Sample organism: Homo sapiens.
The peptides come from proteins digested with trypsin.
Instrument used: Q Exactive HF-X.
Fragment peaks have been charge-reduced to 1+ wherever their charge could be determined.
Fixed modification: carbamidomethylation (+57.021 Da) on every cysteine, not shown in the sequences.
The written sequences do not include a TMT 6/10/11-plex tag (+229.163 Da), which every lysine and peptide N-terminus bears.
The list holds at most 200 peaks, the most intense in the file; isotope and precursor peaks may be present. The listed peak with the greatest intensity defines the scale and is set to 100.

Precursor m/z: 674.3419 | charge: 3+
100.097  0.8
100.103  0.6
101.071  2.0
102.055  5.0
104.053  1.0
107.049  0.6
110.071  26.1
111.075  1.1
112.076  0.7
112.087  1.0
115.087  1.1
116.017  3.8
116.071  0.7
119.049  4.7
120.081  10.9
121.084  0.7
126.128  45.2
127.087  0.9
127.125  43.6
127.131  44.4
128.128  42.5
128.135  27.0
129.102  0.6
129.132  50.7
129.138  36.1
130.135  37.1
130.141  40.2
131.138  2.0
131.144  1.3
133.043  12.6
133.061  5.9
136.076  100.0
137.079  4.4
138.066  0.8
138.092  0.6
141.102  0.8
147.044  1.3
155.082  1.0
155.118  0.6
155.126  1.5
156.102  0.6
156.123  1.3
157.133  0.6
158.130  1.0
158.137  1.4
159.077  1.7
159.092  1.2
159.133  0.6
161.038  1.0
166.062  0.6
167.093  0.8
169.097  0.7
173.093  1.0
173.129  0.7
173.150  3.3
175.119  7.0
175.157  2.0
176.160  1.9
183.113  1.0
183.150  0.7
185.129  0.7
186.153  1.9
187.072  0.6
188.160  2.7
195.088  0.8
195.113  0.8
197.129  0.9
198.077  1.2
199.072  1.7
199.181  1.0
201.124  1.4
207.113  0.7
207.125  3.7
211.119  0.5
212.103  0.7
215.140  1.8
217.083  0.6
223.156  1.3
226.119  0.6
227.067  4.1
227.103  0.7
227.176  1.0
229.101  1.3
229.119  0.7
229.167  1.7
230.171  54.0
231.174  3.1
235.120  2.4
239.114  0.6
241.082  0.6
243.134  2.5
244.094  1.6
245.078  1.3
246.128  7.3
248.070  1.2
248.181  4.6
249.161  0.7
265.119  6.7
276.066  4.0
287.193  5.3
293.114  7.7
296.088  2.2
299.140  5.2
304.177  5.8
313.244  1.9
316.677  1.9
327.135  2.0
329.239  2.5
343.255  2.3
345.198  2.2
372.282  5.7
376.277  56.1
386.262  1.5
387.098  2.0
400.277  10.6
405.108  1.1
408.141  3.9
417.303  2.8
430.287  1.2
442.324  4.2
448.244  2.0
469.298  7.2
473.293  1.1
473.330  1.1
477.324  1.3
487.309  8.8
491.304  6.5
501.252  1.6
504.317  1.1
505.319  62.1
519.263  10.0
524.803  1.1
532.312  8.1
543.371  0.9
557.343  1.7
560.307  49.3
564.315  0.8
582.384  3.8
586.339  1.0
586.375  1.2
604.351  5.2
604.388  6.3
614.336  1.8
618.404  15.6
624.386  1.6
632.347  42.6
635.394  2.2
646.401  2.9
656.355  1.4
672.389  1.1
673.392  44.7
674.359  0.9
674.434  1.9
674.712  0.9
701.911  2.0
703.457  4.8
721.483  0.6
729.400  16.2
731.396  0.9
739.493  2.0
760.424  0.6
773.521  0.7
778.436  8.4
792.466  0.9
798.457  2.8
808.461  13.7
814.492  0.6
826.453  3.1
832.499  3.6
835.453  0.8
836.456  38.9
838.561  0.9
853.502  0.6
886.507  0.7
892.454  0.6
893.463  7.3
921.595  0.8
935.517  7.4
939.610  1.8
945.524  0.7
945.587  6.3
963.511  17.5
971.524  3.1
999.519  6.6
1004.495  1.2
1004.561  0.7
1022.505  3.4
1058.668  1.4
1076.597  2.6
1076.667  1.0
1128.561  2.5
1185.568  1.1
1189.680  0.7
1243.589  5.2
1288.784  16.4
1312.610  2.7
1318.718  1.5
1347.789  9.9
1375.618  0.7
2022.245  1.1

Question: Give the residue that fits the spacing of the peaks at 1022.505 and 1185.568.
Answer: The spacing of 163.063 matches tyrosine (Y), whose residue mass is 163.063.

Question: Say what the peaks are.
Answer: y(1) +K = 376.277, y(2) +E = 505.319, y(3) +I = 618.404, y(4) +C = 778.436, y(5) +D = 893.463, y(6) +E = 1022.505, y(7) +Y = 1185.568, b(1) +G = 287.193, b(2) +L = 400.277, b(3) +C = 560.307, b(5) +LY = 836.456, b(6) +Y = 999.519, b(7) +E = 1128.561, b(8) +D = 1243.589, y(2)-H2O = 487.309, y(4)-H2O = 760.424, y(6)-H2O = 1004.495, a(2) = 372.282, a(3) = 532.312, a(5) = 808.461, a(6) = 971.524, internal IE-CO = 215.140, internal ED-CO = 217.083, internal ED-H2O = 227.067, internal IE = 243.134, internal ED = 245.078, internal DC-CO = 248.070, internal YE-CO = 265.119, internal DC = 276.066, internal YE = 293.114, internal YY-CO = 299.140, internal YY = 327.135, internal EDC-H2O = 387.098, internal EDC = 405.108, internal YED = 408.141, imm(E) = 102.055, imm(C(cam)) = 133.043, imm(Y) = 136.076, whole tag = 230.171, reporter = 126.128, reporter = 127.125, reporter = 127.131, reporter = 128.128, reporter = 128.135, reporter = 129.132, reporter = 129.138, reporter = 130.135, reporter = 130.141, reporter = 131.138, reporter = 131.144, imm(Y) isotope = 137.079, whole tag isotope = 231.174

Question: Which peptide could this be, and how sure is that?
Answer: GLCLYYEDCIEK
Estimated confidence: near certain, 99%

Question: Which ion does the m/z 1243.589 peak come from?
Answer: That peak, m/z 1243.589, is b(8): the first 8 residues (GLCLYYED), charge 1+.

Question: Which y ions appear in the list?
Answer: y1, y2, y3, y4, y5, y6 and y7.

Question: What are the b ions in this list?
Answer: b1, b2, b3, b5, b6, b7 and b8.

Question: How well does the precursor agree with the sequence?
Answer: Computed m/z 674.3423, giving -0.6 ppm error.